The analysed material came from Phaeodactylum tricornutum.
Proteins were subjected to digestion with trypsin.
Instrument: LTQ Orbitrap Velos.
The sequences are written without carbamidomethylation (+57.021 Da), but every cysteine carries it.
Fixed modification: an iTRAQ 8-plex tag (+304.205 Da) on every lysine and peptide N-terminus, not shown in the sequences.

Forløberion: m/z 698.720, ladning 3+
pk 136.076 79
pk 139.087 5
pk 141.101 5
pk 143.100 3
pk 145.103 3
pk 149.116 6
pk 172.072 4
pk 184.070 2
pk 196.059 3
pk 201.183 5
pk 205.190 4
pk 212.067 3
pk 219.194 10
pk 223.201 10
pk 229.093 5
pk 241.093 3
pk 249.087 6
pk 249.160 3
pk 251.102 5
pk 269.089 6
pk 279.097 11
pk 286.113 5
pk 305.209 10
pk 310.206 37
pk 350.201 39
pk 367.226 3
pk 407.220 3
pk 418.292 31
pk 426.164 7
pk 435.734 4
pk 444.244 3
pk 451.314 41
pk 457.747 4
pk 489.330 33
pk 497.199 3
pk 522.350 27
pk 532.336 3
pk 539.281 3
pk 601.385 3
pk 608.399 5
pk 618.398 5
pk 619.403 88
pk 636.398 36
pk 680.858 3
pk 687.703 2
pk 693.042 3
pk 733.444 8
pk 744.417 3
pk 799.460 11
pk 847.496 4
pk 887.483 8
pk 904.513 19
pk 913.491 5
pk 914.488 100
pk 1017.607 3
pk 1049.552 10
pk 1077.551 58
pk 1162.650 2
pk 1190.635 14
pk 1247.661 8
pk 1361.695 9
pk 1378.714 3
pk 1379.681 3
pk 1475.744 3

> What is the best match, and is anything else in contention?
LAFYDYIGNNPAK 99%

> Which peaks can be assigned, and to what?
914.488 is b5, 619.403 is y3, 136.076 is imm(Y), 1077.551 is b6, 451.314 is y1, 310.206 is y3^2, 636.398 is b3, 489.330 is b2, 418.292 is b1, 522.350 is y2, 904.513 is y6, 1190.635 is b7, 799.460 is b4, 279.097 is int YD, 1049.552 is a6, 305.209 is whole tag, 1361.695 is b9, 1247.661 is b8, 887.483 is y6-NH3, 733.444 is y4, 426.164 is int FYD, 286.113 is int GNN, 618.398 is b3-H2O, 251.102 is int YD-CO, 608.399 is a3, 229.093 is int NN, 172.072 is int GN, 847.496 is y5, 367.226 is y4^2, 1475.744 is b10, 1017.607 is y7, 497.199 is int AFYD, 444.244 is y6-NH3^2, 693.042 is p-NH3^3